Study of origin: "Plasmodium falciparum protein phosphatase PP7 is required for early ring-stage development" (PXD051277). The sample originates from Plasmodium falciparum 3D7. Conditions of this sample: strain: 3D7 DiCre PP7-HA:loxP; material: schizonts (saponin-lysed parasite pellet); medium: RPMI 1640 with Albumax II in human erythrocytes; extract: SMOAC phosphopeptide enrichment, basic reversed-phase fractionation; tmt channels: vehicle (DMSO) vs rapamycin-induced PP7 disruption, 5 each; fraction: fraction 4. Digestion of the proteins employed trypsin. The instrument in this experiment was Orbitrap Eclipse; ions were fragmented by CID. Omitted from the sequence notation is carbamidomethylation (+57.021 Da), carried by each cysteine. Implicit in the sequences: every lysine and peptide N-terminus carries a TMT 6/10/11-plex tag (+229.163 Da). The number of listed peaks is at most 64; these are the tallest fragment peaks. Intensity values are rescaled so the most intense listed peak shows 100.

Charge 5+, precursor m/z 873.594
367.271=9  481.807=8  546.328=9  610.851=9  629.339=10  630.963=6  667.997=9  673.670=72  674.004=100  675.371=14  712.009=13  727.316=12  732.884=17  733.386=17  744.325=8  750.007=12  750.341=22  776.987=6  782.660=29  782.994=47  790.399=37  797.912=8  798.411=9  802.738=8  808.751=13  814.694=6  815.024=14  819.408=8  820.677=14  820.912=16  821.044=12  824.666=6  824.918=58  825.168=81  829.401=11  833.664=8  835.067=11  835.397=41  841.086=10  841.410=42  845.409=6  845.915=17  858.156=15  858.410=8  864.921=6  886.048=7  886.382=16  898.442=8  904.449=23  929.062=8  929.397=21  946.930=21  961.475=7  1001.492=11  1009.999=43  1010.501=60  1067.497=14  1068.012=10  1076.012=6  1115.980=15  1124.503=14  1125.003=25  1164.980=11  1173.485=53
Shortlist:
- HLEGEEDDT(+79.97)KNT(+79.97)ENDPNVEDDEEENDKK (good)
PTMs: phosphorylation on T9 and phosphorylation on T12 | Calculated monoisotopic mass: 4362.9349 Da | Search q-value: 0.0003 | Source protein: Nucleoporin NUP313, putative (PF3D7_1446500, Q8IL08) | Residues: 163-190 | Organism: Plasmodium falciparum | Precursor neutral mass: 4362.934 Da
Identified fragments: {"367.27": "y2++", "481.81": "y4++", "546.33": "y5++", "610.85": "y6++", "673.67": "y13+++", "674.00": "y13+++ isotope", "675.37": "y7++", "712.01": "y14+++", "732.88": "y8++", "733.39": "y8++ isotope", "782.66": "b15+++", "782.99": "b15+++ isotope", "790.40": "y9++", "797.91": "b10-H3PO4++", "798.41": "b10-H3PO4++ isotope", "845.92": "y10-H2O++", "886.05": "b18+++", "886.38": "b18+++ isotope", "904.45": "y11++", "929.06": "b19+++", "929.40": "b19+++ isotope", "961.48": "y12++", "1001.49": "y13-NH3++", "1010.00": "y13++", "1010.50": "y13++ isotope", "1115.98": "b14++", "1124.50": "b15-H3PO4++", "1125.00": "b15-H3PO4++ isotope", "1164.98": "b15-NH3++", "1173.49": "b15++"}